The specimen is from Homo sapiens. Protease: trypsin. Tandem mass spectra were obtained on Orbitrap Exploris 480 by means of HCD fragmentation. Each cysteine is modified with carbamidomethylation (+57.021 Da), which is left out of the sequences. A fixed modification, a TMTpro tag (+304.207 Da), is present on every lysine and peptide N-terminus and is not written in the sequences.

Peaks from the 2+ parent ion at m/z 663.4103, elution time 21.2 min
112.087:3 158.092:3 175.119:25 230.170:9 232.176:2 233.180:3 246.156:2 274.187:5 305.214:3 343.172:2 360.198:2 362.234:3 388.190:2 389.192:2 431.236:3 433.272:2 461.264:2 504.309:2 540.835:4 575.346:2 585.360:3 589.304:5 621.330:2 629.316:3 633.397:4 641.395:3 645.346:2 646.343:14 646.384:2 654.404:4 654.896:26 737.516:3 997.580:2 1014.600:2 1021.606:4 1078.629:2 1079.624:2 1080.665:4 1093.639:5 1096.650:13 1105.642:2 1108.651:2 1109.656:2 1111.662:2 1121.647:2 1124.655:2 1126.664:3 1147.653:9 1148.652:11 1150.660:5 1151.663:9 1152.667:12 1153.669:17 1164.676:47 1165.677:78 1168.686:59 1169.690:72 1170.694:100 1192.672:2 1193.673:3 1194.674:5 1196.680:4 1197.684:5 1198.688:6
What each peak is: 654.896 [precursor-NH3++], 175.119 [y1+], 589.304 [y6+], 1080.665 [b5+], 654.404 [precursor-H2O++], 540.835 [b5++], 305.214 [intact tag], 737.516 [b1+], 158.092 [y1-NH3+], 431.236 [y4+], 112.087 [imm. R-NH3], 343.172 [y3-NH3+], 360.198 [y3+], 246.156 [y2+]
Rank 1: KGTANAR
Probability correct: 0.85
Alternatives: KASANAR - 0.05
More than one peptide fits the precursor and some of the fragments.
PTMs: only the fixed ones | Elemental formula: C44[13C]14H102N14[15N]4O16 | Calculated mass: 1324.8072 Da | Precursor mass error: -0.9 ppm | Intensity explained: 14% | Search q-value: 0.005 | From protein: Large ribosomal subunit protein eL19 (RPL19, P84098) | Species: Homo sapiens | Observed mass: 1324.806 Da | Order not fixed by the main ion series: G2-T3